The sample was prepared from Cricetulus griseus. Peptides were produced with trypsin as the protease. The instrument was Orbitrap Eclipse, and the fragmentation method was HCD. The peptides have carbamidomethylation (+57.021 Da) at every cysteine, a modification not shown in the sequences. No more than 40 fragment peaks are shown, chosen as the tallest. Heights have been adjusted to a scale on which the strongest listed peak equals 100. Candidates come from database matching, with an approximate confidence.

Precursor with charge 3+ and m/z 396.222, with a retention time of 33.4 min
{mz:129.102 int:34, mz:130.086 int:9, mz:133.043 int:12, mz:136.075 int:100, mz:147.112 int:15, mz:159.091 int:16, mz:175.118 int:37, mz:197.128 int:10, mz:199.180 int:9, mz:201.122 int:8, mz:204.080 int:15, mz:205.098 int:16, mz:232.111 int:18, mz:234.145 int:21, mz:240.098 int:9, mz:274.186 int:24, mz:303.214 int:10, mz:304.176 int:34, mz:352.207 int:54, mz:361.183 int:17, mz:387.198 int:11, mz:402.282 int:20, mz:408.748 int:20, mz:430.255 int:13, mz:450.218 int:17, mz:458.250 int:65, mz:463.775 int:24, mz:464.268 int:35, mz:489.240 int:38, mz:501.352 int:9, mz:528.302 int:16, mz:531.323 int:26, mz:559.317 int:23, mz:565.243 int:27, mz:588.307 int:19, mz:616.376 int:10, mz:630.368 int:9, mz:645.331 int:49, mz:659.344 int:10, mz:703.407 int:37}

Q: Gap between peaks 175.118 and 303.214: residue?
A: Taking the difference yields 128.096, in agreement with lysine (K), residue mass 128.095.

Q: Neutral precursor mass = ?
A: In daltons, 1185.644, from (m/z − 1.00728) × 3.

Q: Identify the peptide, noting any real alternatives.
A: {"GGQQISDVVKR": "99%"}

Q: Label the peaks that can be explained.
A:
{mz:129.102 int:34 [?], mz:130.086 int:9 [?], mz:133.043 int:12 [?], mz:136.075 int:100 [?], mz:147.112 int:15 [?], mz:159.091 int:16 [?], mz:175.118 int:37 [y1], mz:197.128 int:10 [?], mz:199.180 int:9 [?], mz:201.122 int:8 [?], mz:204.080 int:15 [?], mz:205.098 int:16 [?], mz:232.111 int:18 [?], mz:234.145 int:21 [?], mz:240.098 int:9 [?], mz:274.186 int:24 [?], mz:303.214 int:10 [y2], mz:304.176 int:34 [?], mz:352.207 int:54 [y6^2], mz:361.183 int:17 [?], mz:387.198 int:11 [?], mz:402.282 int:20 [y3], mz:408.748 int:20 [y7^2], mz:430.255 int:13 [?], mz:450.218 int:17 [?], mz:458.250 int:65 [?], mz:463.775 int:24 [y8-H2O^2], mz:464.268 int:35 [y8-NH3^2], mz:489.240 int:38 [?], mz:501.352 int:9 [y4], mz:528.302 int:16 [y9-NH3^2], mz:531.323 int:26 [?], mz:559.317 int:23 [?], mz:565.243 int:27 [?], mz:588.307 int:19 [?], mz:616.376 int:10 [y5], mz:630.368 int:9 [?], mz:645.331 int:49 [?], mz:659.344 int:10 [?], mz:703.407 int:37 [y6]}
Probable co-eluting peptide: FGVQADR/2 at m/z 396.70, with b2 205.098, y3 361.183, y4 489.240, y5 588.307, y6 645.331